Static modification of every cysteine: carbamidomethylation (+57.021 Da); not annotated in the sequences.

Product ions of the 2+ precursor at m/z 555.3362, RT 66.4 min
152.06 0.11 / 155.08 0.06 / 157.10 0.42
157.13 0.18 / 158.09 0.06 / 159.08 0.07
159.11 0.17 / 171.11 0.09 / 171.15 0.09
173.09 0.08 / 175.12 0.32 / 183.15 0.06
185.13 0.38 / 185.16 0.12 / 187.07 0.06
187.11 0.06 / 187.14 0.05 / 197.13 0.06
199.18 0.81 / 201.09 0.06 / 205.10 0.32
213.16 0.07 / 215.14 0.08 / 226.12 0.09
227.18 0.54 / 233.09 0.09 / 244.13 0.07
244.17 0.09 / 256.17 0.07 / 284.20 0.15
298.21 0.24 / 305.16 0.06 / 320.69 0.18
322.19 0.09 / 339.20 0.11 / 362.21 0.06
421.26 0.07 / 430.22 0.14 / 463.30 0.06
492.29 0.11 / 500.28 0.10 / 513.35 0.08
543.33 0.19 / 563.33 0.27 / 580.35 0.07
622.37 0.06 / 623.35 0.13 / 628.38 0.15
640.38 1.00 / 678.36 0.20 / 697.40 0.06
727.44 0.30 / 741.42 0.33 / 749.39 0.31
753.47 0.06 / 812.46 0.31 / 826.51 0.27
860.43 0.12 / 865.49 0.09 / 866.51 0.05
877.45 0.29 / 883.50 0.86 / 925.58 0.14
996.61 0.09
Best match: LLAATPPIGTR
How sure: almost certain, 99%
PTMs: none
Chemical formula: C50H88N14O14
Calculated monoisotopic mass: 1108.6604 Da
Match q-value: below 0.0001
Precursor neutral mass: 1108.658 Da
Residues whose order the peaks leave open: P7-T10
Fragment ions: 175.12 -> y1 | 543.33 -> y5 | 640.38 -> y6 | 320.69 -> y6^2 | 741.42 -> y7 | 812.46 -> y8 | 883.50 -> y9 | 227.18 -> b2 | 298.21 -> b3 | 158.09 -> y1-NH3 | 622.37 -> y6-H2O | 623.35 -> y6-NH3 | 362.21 -> y7-H2O^2 | 865.49 -> y9-H2O | 199.18 -> a2 | 155.08 -> internal AT-H2O | 159.08 -> internal GT | 171.11 -> internal IG | 173.09 -> internal AT | 226.12 -> internal AAT-H2O | 244.13 -> internal AAT | 256.17 -> internal LAA
Probable second peptide in the scan: LAVVVDRLPK/2 at m/z 555.36, with 185.13 -> b2 | 244.17 -> y2 | 284.20 -> b3 | 513.35 -> y4 | 628.38 -> y5 | 727.44 -> y6 | 753.47 -> b7 | 826.51 -> y7 | 925.58 -> y8 | 996.61 -> y9

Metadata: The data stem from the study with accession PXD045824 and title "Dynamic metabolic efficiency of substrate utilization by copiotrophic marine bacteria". The study covers Alteromonas macleodii and Ruegeria pomeroyi DSS-3. Two copiotrophic marine bacteria, Ruegeria pomeroyi DSS-3 and Alteromonas macleodii MIT1002, were grown in batch culture on glucose, acetate, or both at equal carbon equivalents. Growth, uptake, respiration and gene and protein expression were followed through the growth cycle to understand determinants of bacterial growth and carbon use efficiency. Proteomes of biological triplicates were measured by label-free LC-MS/MS. Experimental condition: strain: DSS-3; material: cells; medium: glucose + acetate. Digested with trypsin. Spectra from Orbitrap Fusion.